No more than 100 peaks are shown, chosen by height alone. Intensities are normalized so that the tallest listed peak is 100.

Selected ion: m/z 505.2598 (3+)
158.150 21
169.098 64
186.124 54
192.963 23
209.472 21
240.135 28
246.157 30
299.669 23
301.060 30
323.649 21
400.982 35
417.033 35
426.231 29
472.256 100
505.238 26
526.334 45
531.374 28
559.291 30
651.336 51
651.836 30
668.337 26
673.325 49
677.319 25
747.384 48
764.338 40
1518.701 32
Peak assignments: 169.098 -> b3-H2O(2+) | 240.135 -> b2-H2O | 246.157 -> y2 | 426.231 -> b4 | 472.256 -> y4 | 559.291 -> y5 | 673.325 -> y6
Proposed peptide: KEPAISSQNSPEAR
P(correct): 0.90
Mods: none
Formula: C62H104N20O24
Monoisotopic mass: 1512.7532 Da
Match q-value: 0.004
Protein: Transcription elongation factor A protein 1 (Tcea1, P10711)
Taxon: Mus musculus
Neutral mass: 1512.758 Da

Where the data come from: Material from Mus musculus was analysed. Digestion protease: trypsin. Instrument: Orbitrap Exploris 480; fragmentation: HCD.